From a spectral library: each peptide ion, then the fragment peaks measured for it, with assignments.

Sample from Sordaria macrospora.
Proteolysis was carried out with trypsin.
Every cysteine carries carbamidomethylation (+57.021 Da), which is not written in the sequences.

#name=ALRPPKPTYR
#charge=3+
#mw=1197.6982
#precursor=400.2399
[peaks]
84.08,7 Imm-K-NH3
86.10,21 Imm-L/I
110.07,6
115.09,2
120.08,15
126.46,3
129.10,15
136.08,2 Imm-Y
143.67,1
155.16,2
157.13,30 a2
158.09,2 y1-NH3
171.12,2 b3^2
174.97,1
175.12,19 y1
185.13,3 b2
193.75,1
197.79,1
197.81,2
205.65,3
226.15,4 int. PK
253.17,4
264.43,2
268.64,28 y4^2
270.19,2 int. LR
282.16,3
313.23,2 a3
321.15,4 y2-NH3
323.21,20 int. PPK
338.18,4 y2
341.23,33 b3
382.22,5
383.20,3
438.28,18 b4
439.23,32 y3
462.28,2
468.75,5
479.31,42 int. RPPK
492.25,3
507.79,2 y8^2
518.27,5 y4-H2O
519.26,6 y4-NH3
526.27,5
536.28,100 y4
536.36,4
552.36,8
564.34,3 y9^2
592.39,21
620.37,3
663.43,26 b6
798.10,3
858.49,4 y7
Estimated probability: 99%

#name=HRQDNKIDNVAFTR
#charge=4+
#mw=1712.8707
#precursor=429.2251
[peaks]
120.08,12
126.44,1
129.10,4
158.09,4 y1-NH3
175.12,20 y1
186.12,2
191.12,4 int. AF-CO
196.36,3
219.11,2 int. AF
221.13,3 int. FT-CO
230.08,3 int. DN
249.12,3 int. FT
259.14,10 y2-NH3
269.13,7 b4^2
276.17,15 y2
294.17,4 b2
321.17,2
359.03,14
359.51,4
368.84,3
381.69,2 b6-NH3^2
386.53,2
386.86,4
392.21,2
392.54,23
401.87,2
405.22,3 y3-H2O
406.21,4 y3-NH3
416.20,5
423.23,74 y3
432.74,4
438.71,3
477.25,3 y4-NH3
494.27,100 y4
495.74,2 b8-NH3^2
496.22,5
530.25,3
531.28,4
537.25,9 b4
544.25,2
554.27,2
574.29,2
588.29,2
593.34,8 y5
596.81,6
602.30,2 b10-NH3^2
634.27,2 b5-NH3
651.29,12 b5
668.32,8
687.33,3
707.38,3 y6
779.39,12 b6
874.46,11 b7-H2O
892.48,9 b7
973.41,4
1007.50,36 b8
1032.54,7
1061.55,16
1076.52,6
1104.52,27 b9-NH3
1121.54,22 b9
1192.62,40 a10
1220.61,7 b10
1263.66,2
Estimated probability: 99%

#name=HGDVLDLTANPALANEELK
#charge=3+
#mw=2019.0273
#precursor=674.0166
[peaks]
141.10,3 int. PA-CO
145.10,2 int. TA-CO
147.11,5 y1
159.09,2
169.10,11 int. PA
171.11,3
173.09,2 int. TA
175.12,5
182.09,3
186.09,3 int. AN
195.09,2 b2
197.13,3
199.11,2
212.10,2 int. NP
244.09,3 int. NE
249.09,3
260.20,7 y2
282.18,4 int. PAL
283.14,2 int. ANP
301.79,4
310.11,3 b3
312.16,3
315.13,3 int. ANE
347.17,3
371.15,2
389.24,2 y3
408.20,2
409.18,13 b4
417.71,3
426.72,4
452.74,2 b9-H2O^2
453.23,4
475.23,3
510.75,2
520.25,5
522.27,23 b5
619.28,4 b6-H2O
630.34,11
632.33,9 y5
637.29,66 b6
656.35,5
657.33,2
703.36,32 y6
722.39,3 a7
725.34,3
726.33,2
732.37,4 b7-H2O
750.38,25 b7
751.37,13
816.45,42 y7
832.19,2
833.41,51 b8-H2O
851.43,28 b8
887.48,20 y8
904.45,5 b9-H2O
922.46,20 b9
932.45,3
984.53,100 y9
987.54,3
1019.50,3
1036.51,29 b10
1098.57,7 y10
1170.63,3
1336.80,3
Estimated probability: 99%